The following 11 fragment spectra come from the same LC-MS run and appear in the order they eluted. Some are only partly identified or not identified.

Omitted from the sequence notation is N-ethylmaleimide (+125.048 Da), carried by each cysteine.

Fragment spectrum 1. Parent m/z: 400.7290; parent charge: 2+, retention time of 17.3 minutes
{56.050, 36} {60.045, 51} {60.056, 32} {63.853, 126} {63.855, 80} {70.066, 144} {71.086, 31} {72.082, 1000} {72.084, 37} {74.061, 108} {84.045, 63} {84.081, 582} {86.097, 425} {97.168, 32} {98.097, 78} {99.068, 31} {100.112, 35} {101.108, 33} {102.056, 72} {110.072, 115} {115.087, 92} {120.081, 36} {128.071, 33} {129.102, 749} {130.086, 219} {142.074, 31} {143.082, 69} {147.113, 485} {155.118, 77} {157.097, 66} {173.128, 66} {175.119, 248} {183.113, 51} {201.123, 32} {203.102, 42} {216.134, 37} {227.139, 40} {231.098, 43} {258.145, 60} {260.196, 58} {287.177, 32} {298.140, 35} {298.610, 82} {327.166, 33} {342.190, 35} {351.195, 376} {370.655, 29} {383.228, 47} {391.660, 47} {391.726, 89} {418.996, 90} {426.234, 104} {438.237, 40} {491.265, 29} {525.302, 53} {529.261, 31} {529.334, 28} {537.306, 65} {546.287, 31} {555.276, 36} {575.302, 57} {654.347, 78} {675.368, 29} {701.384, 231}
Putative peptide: unassigned
Observed mass: 799.443 Da

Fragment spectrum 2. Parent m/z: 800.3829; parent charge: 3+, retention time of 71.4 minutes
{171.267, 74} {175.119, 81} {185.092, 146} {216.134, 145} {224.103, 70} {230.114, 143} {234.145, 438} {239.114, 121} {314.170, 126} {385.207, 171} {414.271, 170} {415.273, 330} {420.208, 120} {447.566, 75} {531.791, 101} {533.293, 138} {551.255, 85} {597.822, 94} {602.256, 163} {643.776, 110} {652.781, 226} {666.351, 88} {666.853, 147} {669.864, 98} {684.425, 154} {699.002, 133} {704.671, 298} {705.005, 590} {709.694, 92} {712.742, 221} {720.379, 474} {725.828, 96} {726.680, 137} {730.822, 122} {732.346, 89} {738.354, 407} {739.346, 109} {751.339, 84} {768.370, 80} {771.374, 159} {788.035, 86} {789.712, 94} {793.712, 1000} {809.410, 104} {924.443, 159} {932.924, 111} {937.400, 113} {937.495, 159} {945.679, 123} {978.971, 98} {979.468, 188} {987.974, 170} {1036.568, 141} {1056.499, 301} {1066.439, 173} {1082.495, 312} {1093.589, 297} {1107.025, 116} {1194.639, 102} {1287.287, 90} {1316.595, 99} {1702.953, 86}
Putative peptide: SPTHQQEEEHTGVKFEIGESK via the M+2 peak
Probability correct: 99%
Could also be: none
Calculated mass: 2396.1244 Da; Matched intensity: 63%; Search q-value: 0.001; Observed mass: 2398.127 Da (M+2 peak); Residues the ladder does not order: S1-P2, Q6-E8, F15-E16, G18-E19, S20-K21
Matched peaks: 185.092 [b2]; 216.134 [y2-18]; 234.145 [y2]; 239.114 [TH internal]; 420.208 [y4]; 533.293 [y5]; 551.255 [b5]; 597.822 [y11^2]; 602.256 [b10^2]; 643.776 [b11-18^2]; 652.781 [b11^2]; 666.351 [y12^2]; 666.853 [y12^2 M+1]; 704.671 [y18^3]; 705.005 [y18^3 M+1]; 730.822 [b13^2]; 738.354 [y19^3]; 793.712 [precursor-18^3]; 809.410 [y7]; 932.924 [b16^2]; 937.400 [b8]; 937.495 [y8]; 978.971 [y17-18^2]; 979.468 [y17-17^2]; 987.974 [y17^2]; 1036.568 [y9]; 1056.499 [y18^2]; 1066.439 [b9]; 1082.495 [b19^2]; 1093.589 [y10]; 1107.025 [y19^2]; 1194.639 [y11]

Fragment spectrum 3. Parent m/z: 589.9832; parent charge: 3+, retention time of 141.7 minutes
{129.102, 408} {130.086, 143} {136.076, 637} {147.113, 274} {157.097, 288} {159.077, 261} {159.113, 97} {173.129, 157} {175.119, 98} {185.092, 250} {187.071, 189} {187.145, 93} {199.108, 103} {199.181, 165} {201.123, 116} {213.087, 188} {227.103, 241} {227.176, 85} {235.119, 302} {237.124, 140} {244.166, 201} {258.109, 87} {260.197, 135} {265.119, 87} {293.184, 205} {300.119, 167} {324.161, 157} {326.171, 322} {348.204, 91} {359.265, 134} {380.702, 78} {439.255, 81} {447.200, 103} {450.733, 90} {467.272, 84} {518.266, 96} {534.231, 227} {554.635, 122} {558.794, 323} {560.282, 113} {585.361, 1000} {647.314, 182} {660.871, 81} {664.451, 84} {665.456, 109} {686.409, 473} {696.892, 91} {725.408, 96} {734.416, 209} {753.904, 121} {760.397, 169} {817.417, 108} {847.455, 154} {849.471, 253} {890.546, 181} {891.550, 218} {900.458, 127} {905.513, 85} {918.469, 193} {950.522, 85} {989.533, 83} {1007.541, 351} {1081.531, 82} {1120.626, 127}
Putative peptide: SPDPHLLGTYTPEVIK via the M+1 peak
Probability correct: 99%
Could also be: none
Calculated mass: 1765.9251 Da; Matched intensity: 76%; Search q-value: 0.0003; Observed mass: 1766.928 Da (M+1 peak); Residues the ladder does not order: S1-P2, P4-H5, P12-E13
Matched peaks: 129.102 [y1-18]; 130.086 [y1-17]; 136.076 [imm(Y)]; 147.113 [y1]; 157.097 [a2]; 159.077 [GT internal]; 185.092 [b2]; 199.108 [TP internal]; 199.181 [LL-28 internal]; 213.087 [PD internal]; 227.103 [PE internal]; 227.176 [LL internal]; 235.119 [PH internal]; 237.124 [TY-28 internal]; 260.197 [y2]; 265.119 [TY internal]; 293.184 [y5^2]; 300.119 [b3]; 324.161 [b6^2]; 326.171 [PEV internal]; 348.204 [PHL internal]; 359.265 [y3]; 380.702 [b7^2]; 439.255 [PEVI internal]; 447.200 [PDPH internal]; 450.733 [b9-18^2]; 534.231 [b5]; 560.282 [PDPHL internal]; 585.361 [y5]; 647.314 [b6]; 686.409 [y6]; 725.408 [y13-18^2]; 734.416 [y13^2]; 760.397 [b7]; 817.417 [b8]; 849.471 [y7]; 900.458 [b9-18]; 918.469 [b9]; 950.522 [y8]; 989.533 [y9-18]; 1007.541 [y9]; 1081.531 [b10]; 1120.626 [y10]

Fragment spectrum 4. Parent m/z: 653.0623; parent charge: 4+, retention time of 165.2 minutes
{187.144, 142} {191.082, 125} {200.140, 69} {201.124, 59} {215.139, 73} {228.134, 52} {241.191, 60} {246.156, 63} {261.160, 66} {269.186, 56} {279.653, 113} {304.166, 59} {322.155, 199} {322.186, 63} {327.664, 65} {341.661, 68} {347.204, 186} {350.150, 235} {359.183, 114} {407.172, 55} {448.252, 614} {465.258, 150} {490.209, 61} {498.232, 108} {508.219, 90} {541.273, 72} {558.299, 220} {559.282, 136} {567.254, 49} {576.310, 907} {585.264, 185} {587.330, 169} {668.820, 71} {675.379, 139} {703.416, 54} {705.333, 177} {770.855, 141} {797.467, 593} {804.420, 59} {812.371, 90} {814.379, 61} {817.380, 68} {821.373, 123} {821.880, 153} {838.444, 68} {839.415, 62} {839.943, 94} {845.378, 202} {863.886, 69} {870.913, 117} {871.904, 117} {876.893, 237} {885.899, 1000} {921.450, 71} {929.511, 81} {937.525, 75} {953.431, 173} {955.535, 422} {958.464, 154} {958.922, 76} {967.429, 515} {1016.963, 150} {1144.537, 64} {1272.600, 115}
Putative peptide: RPEDSPYLWQHMTEYVQTTAR via the M+1 peak
Probability correct: 99%
Could also be: none
Calculated mass: 2607.2176 Da; Matched intensity: 61%; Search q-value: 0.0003; Observed mass: 2608.220 Da (M+1 peak); Residues the ladder does not order: R1-D4, A20-R21
Matched peaks: 200.140 [VQ-28 internal]; 228.134 [VQ internal]; 246.156 [y2]; 279.653 [y5-18^2]; 341.661 [b6^2]; 347.204 [y3]; 448.252 [y4]; 498.232 [b4]; 558.299 [y5-18]; 559.282 [y5-17]; 567.254 [b5-18]; 576.310 [y5]; 585.264 [b5]; 668.820 [y11^2]; 675.379 [y6]; 705.333 [b11^2]; 770.855 [b12^2]; 812.371 [b13-18^2]; 817.380 [y13-17^2]; 821.373 [b13^2]; 821.880 [b13^2 M+1]; 838.444 [y7]; 845.378 [b7]; 876.893 [b14-18^2]; 885.899 [b14^2]; 958.464 [b8]; 958.922 [b15-17^2]; 967.429 [b15^2]; 1016.963 [b16^2]; 1144.537 [b9]; 1272.600 [b10]

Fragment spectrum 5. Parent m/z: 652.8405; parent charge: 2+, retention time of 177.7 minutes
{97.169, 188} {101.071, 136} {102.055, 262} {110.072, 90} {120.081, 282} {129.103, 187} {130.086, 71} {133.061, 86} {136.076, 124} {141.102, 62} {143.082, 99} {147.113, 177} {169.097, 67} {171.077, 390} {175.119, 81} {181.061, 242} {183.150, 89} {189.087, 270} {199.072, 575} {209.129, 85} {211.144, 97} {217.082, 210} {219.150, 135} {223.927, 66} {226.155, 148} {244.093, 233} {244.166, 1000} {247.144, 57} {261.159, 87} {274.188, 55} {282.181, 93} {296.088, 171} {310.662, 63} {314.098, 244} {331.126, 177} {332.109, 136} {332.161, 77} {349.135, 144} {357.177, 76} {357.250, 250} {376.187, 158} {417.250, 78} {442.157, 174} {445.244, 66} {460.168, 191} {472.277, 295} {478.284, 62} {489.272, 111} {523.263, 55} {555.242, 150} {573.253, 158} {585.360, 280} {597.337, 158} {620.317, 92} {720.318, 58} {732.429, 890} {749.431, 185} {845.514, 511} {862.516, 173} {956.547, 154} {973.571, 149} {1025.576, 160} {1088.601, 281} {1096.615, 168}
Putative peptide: [Acetyl]-SSDQLFIDLPK
Probability correct: 85%
Could also be: none
Calculated mass: 1303.6660 Da; Matched intensity: 70%; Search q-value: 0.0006; Observed mass: 1303.666 Da; Residues the ladder does not order: S1-S2
Matched peaks: 101.071 [imm(Q)]; 102.055 [a1]; 120.081 [imm(F)]; 129.103 [y1-18]; 130.086 [y1-17]; 147.113 [y1]; 183.150 [LP-28 internal]; 189.087 [a2]; 199.072 [b2-18]; 211.144 [LP internal]; 217.082 [b2]; 226.155 [y2-18]; 244.093 [DQ internal]; 244.166 [y2]; 261.159 [LF internal]; 314.098 [b3-18]; 331.126 [SDQ internal]; 332.109 [b3]; 357.177 [DQL internal]; 357.250 [y3]; 376.187 [FID internal]; 442.157 [b4-18]; 460.168 [b4]; 472.277 [y4]; 478.284 [y8-18^2]; 489.272 [LFID internal]; 555.242 [b5-18]; 573.253 [b5]; 585.360 [y5]; 720.318 [b6]; 732.429 [y6]; 845.514 [y7]; 956.547 [y8-17]; 973.571 [y8]; 1088.601 [y9]

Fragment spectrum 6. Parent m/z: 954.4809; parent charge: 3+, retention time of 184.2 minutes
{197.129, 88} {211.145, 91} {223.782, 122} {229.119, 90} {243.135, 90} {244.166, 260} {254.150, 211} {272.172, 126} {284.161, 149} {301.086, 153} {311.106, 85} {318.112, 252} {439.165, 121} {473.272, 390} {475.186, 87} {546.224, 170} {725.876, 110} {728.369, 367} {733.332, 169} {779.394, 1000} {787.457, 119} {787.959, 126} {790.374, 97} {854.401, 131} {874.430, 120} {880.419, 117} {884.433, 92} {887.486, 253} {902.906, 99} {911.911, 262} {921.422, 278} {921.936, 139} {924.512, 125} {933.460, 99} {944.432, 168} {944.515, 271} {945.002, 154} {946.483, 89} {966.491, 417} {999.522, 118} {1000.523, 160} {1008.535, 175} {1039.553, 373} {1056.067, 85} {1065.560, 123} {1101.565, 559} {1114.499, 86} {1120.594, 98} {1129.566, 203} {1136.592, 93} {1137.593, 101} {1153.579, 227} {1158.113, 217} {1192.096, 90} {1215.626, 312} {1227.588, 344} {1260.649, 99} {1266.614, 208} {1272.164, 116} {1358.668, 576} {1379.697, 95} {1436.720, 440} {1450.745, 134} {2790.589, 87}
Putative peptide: LCASYSIHNIPIGTEAVGNYTSSIPK via the M+1 peak
Probability correct: 90%
Could also be: none
Calculated mass: 2859.4113 Da; Matched intensity: 17%; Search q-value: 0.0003; Observed mass: 2860.421 Da (M+1 peak); Residues the ladder does not order: L1-S6, H8-N9, P11-E15, G18-I24, P25-K26
Matched peaks: 244.166 [y2]; 854.401 [b15-17^2]; 966.491 [y9]; 999.522 [y19^2]; 1056.067 [y20^2]; 1065.560 [y10]; 1114.499 [b9]; 1136.592 [y11]; 1137.593 [y11 M+1]; 1215.626 [y23-18^2]; 1227.588 [b10]

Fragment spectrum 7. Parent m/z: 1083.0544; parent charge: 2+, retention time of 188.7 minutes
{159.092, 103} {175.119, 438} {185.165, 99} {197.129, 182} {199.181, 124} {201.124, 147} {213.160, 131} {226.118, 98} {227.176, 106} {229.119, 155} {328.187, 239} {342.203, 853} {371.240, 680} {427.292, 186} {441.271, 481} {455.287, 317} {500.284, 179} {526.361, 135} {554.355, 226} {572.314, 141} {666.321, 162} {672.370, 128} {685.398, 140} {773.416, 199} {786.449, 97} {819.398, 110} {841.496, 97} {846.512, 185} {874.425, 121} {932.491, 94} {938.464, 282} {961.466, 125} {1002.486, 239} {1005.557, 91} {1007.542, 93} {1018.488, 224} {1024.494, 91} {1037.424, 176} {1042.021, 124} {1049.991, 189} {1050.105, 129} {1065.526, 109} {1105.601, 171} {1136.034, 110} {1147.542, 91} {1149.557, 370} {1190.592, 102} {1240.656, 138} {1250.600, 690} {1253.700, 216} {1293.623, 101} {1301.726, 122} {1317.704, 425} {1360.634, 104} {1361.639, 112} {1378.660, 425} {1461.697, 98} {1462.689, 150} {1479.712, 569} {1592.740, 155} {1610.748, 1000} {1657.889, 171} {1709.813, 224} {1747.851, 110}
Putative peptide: ILDLVMTQTFNDTTAEPVR via the M+1 peak
Probability correct: 99%
Could also be: none
Calculated mass: 2163.0882 Da; Matched intensity: 67%; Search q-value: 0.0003; Observed mass: 2164.094 Da (M+1 peak); Residues the ladder does not order: N11-D12, T14-A15, P17-V18
Matched peaks: 175.119 [y1]; 185.165 [LV-28 internal]; 197.129 [PV internal]; 199.181 [a2]; 201.124 [LD-28 internal]; 213.160 [LV internal]; 227.176 [b2]; 229.119 [LD internal]; 328.187 [DLV internal]; 342.203 [b3]; 371.240 [y3]; 427.292 [a4]; 441.271 [LDLV internal]; 455.287 [b4]; 500.284 [y4]; 526.361 [a5]; 554.355 [b5]; 672.370 [y6]; 685.398 [b6]; 773.416 [y7]; 786.449 [b7]; 1002.486 [y9]; 1149.557 [y10]; 1250.600 [y11]; 1361.639 [y12-17]; 1378.660 [y12]; 1461.697 [y13-18]; 1462.689 [y13-17]; 1479.712 [y13]; 1592.740 [y14-18]; 1610.748 [y14]; 1709.813 [y15]

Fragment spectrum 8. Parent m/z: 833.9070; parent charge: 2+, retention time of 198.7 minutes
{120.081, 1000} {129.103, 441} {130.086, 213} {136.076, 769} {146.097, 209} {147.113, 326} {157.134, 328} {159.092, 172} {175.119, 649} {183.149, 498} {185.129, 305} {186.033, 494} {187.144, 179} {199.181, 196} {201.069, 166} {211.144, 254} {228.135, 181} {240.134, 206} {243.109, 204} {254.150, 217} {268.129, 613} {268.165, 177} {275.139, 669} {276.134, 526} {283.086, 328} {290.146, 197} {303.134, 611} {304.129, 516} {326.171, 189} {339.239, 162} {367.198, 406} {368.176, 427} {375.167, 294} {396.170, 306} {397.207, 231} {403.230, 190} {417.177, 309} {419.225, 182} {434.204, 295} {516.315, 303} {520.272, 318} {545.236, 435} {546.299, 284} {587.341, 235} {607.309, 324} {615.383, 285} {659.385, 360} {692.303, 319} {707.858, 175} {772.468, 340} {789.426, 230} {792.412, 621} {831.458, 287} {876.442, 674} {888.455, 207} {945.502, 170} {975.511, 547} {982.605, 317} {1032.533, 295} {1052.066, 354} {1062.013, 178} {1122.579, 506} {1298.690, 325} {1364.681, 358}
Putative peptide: [Delta:H(2)C(2)]-FENQFVNEITSGQK
Probability correct: 85%
Could also be: none
Calculated mass: 1665.7999 Da; Matched intensity: 32%; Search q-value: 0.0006; Observed mass: 1665.799 Da; Residues the ladder does not order: F1-E2, N7-I9, S11-Q13
Matched peaks: 120.081 [imm(F)]; 129.103 [y1-18]; 130.086 [y1-17]; 146.097 [a1]; 147.113 [y1]; 275.139 [a2]; 303.134 [b2]; 417.177 [b3]; 419.225 [y4]; 520.272 [y5]; 545.236 [b4]; 692.303 [b5]; 876.442 [y8]; 975.511 [y9]; 1122.579 [y10]; 1364.681 [y12]

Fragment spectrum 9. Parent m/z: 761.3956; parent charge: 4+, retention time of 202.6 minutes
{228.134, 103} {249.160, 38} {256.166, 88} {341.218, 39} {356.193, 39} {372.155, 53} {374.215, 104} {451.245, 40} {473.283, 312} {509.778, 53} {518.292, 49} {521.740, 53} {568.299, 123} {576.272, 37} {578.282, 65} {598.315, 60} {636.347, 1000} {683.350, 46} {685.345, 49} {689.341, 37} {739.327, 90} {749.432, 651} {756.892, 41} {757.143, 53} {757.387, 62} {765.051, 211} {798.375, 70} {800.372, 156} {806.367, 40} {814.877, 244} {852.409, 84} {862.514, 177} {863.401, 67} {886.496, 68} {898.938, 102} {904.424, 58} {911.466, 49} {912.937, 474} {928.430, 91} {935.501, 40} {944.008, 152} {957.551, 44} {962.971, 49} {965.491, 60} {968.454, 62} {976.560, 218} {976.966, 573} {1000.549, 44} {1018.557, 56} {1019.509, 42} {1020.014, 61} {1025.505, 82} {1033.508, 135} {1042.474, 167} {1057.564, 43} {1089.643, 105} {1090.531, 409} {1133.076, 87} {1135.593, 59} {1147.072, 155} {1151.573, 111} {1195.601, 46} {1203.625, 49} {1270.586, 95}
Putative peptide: RFFFSDQNIDSRDPVQLNLLYVQAR via the M+1 peak
Probability correct: 99%
Could also be: none
Calculated mass: 3040.5519 Da; Matched intensity: 81%; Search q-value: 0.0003; Observed mass: 3041.553 Da (M+1 peak); Residues the ladder does not order: R1-F3, S11-D13, Q23-R25
Matched peaks: 228.134 [NI internal]; 341.218 [VQL internal]; 356.193 [QNI internal]; 374.215 [y3]; 451.245 [b3]; 473.283 [y4]; 521.740 [b8^2]; 578.282 [b9^2]; 598.315 [b4]; 636.347 [y5]; 685.345 [b5]; 689.341 [b17^3]; 749.432 [y6]; 756.892 [precursor-17^4]; 757.143 [precursor-17^4 M+1]; 757.387 [precursor-17^4 M+2]; 765.051 [b19^3]; 800.372 [b6]; 806.367 [b13-17^2]; 814.877 [b13^2]; 862.514 [y7]; 863.401 [b14^2]; 886.496 [y15^2]; 904.424 [b15-17^2]; 912.937 [b15^2]; 928.430 [b7]; 935.501 [y16-17^2]; 944.008 [y16^2]; 968.454 [b16-17^2]; 976.560 [y8]; 976.966 [b16^2]; 1000.549 [y17^2]; 1033.508 [b17^2]; 1042.474 [b8]; 1057.564 [y18^2]; 1089.643 [y9]; 1090.531 [b18^2]; 1147.072 [b19^2]; 1203.625 [b20^2]; 1270.586 [b10]

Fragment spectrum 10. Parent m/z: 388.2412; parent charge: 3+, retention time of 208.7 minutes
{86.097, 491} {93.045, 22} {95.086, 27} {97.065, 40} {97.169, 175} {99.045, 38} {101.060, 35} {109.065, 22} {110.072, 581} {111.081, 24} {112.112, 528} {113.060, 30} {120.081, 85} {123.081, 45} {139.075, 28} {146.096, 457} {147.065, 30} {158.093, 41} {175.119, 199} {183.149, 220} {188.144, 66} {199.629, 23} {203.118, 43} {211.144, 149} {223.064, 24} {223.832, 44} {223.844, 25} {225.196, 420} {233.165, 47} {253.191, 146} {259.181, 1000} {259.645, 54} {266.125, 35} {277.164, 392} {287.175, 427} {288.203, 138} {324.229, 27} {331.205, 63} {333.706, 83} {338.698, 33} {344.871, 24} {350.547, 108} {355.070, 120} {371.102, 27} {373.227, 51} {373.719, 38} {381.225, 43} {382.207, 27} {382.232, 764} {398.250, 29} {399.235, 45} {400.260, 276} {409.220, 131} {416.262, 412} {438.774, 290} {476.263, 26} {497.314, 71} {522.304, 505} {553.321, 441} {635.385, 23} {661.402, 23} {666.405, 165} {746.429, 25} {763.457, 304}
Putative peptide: [Delta:H(2)C(2)]-LFLPLHQLR
Probability correct: 85%
Could also be: none
Calculated mass: 1161.7022 Da; Matched intensity: 71%; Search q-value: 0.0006; Observed mass: 1161.702 Da; Residues the ladder does not order: L1-F2
Matched peaks: 86.097 [imm(L/I)]; 110.072 [imm(H)]; 112.112 [a1]; 120.081 [imm(F)]; 158.093 [y1-17]; 175.119 [y1]; 183.149 [LP-28 internal]; 211.144 [LP internal]; 259.181 [a2]; 266.125 [HQ internal]; 277.164 [y4^2]; 287.175 [b2]; 288.203 [y2]; 324.229 [LPL internal]; 333.706 [y5^2]; 373.719 [y6-17^2]; 382.232 [y6^2]; 398.250 [y3-18]; 399.235 [y3-17]; 400.260 [b3]; 416.262 [y3]; 438.774 [y7^2]; 476.263 [PLHQ internal]; 497.314 [b4]; 553.321 [y4]; 666.405 [y5]; 746.429 [y6-17]; 763.457 [y6]

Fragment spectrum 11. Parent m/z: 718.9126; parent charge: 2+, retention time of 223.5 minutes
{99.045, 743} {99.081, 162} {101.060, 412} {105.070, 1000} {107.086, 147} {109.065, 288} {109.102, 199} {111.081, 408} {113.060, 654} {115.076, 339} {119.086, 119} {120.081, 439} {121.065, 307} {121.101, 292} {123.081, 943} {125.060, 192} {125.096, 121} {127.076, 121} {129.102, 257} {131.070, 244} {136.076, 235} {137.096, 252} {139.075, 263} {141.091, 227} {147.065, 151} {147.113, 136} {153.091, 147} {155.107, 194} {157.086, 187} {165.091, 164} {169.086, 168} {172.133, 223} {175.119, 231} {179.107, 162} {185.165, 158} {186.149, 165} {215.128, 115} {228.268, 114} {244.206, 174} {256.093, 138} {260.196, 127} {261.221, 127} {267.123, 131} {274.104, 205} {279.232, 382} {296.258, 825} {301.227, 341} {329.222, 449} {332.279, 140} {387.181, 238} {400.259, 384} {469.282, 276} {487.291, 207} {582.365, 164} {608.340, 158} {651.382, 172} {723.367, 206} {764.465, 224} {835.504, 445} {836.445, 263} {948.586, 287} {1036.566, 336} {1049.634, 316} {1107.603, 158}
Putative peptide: ASDLTLALSIYLR via the M+1 peak
Probability correct: 90%
Could also be: none
Calculated mass: 1434.8082 Da; Matched intensity: 13%; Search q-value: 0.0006; Observed mass: 1435.811 Da (M+1 peak); Residues the ladder does not order: A1-D3, S9-L12
Matched peaks: 136.076 [imm(Y)]; 175.119 [y1]; 256.093 [b3-18]; 274.104 [b3]; 651.382 [y5]; 764.465 [y6]; 835.504 [y7]; 948.586 [y8]; 1049.634 [y9]

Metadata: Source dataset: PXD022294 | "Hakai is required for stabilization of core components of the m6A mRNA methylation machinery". The analysed material came from Drosophila melanogaster. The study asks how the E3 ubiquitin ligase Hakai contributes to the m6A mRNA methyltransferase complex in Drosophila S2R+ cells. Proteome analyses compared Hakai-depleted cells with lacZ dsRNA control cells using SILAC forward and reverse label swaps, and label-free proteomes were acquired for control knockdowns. Recorded for this sample: strain: S2R+; material: cells; genotype: control knockdown (lacZ dsRNA). Protein digestion was performed with trypsin. Note that the data were acquired on Q Exactive Plus with HCD fragmentation.